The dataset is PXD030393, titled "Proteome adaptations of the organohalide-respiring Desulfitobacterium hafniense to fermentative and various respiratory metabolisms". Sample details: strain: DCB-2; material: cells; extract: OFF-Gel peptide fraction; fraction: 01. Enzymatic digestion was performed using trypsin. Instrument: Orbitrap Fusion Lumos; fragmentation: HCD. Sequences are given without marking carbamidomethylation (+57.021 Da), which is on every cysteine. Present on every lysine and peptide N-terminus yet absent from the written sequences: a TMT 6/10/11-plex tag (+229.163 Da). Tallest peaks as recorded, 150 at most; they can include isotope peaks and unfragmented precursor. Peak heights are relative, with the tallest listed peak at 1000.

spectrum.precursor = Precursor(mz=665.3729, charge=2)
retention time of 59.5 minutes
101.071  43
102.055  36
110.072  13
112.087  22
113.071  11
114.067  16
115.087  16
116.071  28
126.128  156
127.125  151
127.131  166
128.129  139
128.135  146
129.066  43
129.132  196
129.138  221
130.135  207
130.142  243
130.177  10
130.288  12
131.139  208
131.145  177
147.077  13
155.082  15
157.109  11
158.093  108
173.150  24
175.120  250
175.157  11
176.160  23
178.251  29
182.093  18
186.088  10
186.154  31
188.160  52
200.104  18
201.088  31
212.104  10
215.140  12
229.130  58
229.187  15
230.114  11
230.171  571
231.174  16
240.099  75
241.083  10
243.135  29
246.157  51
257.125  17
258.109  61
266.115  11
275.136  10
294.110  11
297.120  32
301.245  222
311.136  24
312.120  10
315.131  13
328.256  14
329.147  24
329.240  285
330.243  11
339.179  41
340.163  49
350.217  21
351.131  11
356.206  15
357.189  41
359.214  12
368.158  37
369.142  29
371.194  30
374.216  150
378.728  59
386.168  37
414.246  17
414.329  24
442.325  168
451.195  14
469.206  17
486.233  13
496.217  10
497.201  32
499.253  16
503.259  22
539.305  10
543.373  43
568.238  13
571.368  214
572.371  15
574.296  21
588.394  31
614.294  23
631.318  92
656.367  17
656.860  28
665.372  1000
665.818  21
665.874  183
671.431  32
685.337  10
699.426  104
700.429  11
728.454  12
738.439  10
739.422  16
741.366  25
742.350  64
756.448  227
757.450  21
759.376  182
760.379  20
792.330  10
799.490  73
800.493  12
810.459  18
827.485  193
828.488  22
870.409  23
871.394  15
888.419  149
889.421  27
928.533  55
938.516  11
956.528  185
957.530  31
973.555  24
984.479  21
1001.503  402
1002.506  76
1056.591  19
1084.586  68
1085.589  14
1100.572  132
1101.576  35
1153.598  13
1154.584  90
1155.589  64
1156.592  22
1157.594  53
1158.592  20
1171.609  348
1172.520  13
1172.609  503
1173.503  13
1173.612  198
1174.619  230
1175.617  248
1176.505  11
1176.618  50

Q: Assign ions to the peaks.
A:
175.120,y1
246.157,y2
374.216,y3
503.259,y4
574.296,y5
631.318,y6
759.376,y7
888.419,y8
1001.503,y9
329.240,b1
442.325,b2
571.368,b3
699.426,b4
756.448,b5
827.485,b6
956.528,b7
1084.586,b8
157.109,y1-H2O
158.093,y1-NH3
229.130,y2-NH3
356.206,y3-H2O
357.189,y3-NH3
486.233,y4-NH3
614.294,y6-NH3
741.366,y7-H2O
742.350,y7-NH3
870.409,y8-H2O
871.394,y8-NH3
984.479,y9-NH3
738.439,b5-H2O
739.422,b5-NH3
810.459,b6-NH3
938.516,b7-H2O
301.245,a1
414.329,a2
543.373,a3
671.431,a4
728.454,a5
799.490,a6
928.533,a7
1056.591,a8
656.367,parent-H2O 2+
656.860,parent-NH3 2+
665.372,parent 2+
129.066,int GA
186.088,int QG
200.104,int QA
201.088,int AE
215.140,int LE-CO
230.114,int EQ-CO
240.099,int EQ-H2O
243.135,int LE
257.125,int QGA
258.109,int EQ
297.120,int EQG-H2O
311.136,int AEQ-H2O
315.131,int EQG
329.147,int AEQ
371.194,int LEQ
386.168,int EQGA
101.071,Imm-Q
102.055,Imm-E
112.087,Imm-R-NH3
230.171,tag ion
126.128,tag reporter
127.125,tag reporter
127.131,tag reporter
128.129,tag reporter
128.135,tag reporter
129.132,tag reporter
129.138,tag reporter
130.135,tag reporter
130.142,tag reporter
131.139,tag reporter
131.145,tag reporter
231.174,tag ion M+1
330.243,b1 M+1
572.371,b3 M+1
665.874,parent 2+ M+1
700.429,b4 M+1
757.450,b5 M+1
760.379,y7 M+1
800.493,a6 M+1
828.488,b6 M+1
889.421,y8 M+1
957.530,b7 M+1
1002.506,y9 M+1
1085.589,b8 M+1

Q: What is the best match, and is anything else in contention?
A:
- VLEQGAEQAR (99%)